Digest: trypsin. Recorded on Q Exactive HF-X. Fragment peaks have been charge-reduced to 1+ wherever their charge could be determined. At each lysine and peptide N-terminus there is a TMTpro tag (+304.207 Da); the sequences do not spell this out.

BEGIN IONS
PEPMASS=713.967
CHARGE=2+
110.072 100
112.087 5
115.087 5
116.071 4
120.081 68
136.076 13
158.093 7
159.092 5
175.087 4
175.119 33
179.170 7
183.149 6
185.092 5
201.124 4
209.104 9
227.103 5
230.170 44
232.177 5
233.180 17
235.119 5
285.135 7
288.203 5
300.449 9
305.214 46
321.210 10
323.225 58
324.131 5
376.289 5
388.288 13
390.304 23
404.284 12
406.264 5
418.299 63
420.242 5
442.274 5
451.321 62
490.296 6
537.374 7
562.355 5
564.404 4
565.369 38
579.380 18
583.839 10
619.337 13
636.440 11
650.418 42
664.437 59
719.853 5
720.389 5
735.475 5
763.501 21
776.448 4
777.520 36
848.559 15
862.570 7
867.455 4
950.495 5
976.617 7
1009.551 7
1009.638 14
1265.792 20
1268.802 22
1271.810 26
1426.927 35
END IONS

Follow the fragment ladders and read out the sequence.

Precursor m/z 713.967, charge 2+, neutral mass 1425.919 Da.

Stepping through the y ions from the C-terminus, beginning from water plus a proton (19.018):
y1 451.321: +432.303 = K(+304.21)
y2 579.380: +128.059 = Q
y3 650.418: +71.038 = A
y4 763.501: +113.083 = L/I
y5 862.570: +99.069 = V
y6 1009.638: +147.068 = F
Spacing between the final y ion and MH+: 417.29 = L/I with the terminal +304.21

The b series goes from the N-terminus, and its starting value is a proton (1.007):
b1 418.299: +417.292 = L/I with the terminal +304.21
b2 565.369: +147.070 = F
b3 664.437: +99.068 = V
b4 777.520: +113.083 = L/I
b5 848.559: +71.039 = A
b6 976.617: +128.058 = Q
What is left from the last b ion to MH+ less water: 432.30 = K(+304.21)

The peptide LFVIAQK is the match, with a theoretical mass of 1425.920 Da. Note that the steps do not separate L from I.

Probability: 0.99
Ion assignments:
  120.081 immonium F
  418.299 b1
  451.321 y1
  664.437 b3
  305.214 intact tag
  650.418 y3
  565.369 b2
  777.520 b4
  1426.927 precursor
  390.304 a1
  763.501 y4
  579.380 y2
  848.559 b5
  1009.638 y6
  636.440 a3
  537.374 a2
  862.570 y5
  976.617 b6
  562.355 y2-17